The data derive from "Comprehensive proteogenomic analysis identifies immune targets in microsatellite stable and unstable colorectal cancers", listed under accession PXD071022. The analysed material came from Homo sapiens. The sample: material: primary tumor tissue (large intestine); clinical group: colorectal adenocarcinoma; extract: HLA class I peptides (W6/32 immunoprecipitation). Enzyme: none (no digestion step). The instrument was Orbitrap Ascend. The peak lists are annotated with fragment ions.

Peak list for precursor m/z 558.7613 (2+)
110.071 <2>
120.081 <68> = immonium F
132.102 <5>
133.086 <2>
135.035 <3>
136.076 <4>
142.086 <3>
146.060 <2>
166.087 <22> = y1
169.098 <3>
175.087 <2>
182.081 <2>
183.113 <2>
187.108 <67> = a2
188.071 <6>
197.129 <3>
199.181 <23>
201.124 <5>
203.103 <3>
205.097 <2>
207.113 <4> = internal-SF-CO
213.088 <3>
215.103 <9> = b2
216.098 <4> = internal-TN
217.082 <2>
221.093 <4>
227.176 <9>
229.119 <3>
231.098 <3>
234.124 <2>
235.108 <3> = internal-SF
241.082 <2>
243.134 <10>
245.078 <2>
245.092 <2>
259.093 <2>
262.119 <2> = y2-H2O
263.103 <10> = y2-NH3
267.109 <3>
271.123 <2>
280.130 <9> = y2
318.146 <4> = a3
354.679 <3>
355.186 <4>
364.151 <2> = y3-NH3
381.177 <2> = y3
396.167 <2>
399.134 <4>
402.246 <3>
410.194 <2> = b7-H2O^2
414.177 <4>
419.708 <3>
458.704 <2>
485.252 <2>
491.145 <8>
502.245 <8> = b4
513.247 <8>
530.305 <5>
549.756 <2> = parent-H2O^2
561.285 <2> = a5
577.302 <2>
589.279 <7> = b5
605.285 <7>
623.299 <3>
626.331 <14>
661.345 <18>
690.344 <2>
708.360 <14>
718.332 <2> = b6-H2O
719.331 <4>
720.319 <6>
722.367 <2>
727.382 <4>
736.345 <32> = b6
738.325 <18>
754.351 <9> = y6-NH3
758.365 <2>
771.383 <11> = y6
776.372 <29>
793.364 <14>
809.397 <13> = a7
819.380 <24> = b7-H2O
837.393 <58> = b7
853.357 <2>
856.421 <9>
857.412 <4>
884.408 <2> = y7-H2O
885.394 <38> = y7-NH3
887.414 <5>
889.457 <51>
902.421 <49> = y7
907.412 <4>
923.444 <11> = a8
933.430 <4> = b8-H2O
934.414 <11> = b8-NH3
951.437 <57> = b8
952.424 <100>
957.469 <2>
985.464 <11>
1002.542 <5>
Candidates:
1. DVMRSFTNF (prob. 99%)
Modified residues: none
Theoretical neutral mass: 1115.5070 Da
Precursor mass error: +1.0 ppm
Bond coverage: 7 of 8
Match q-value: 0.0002
Residues the ladder does not order: D1-V2
Further peaks fit a co-eluting peptide: LLLDMQNRL [z=2] - 132.10 (y1), 227.18 (b2), 402.25 (y3), 530.31 (y4), 661.35 (y5), 776.37 (y6), 889.46 (y7), 1002.54 (y8)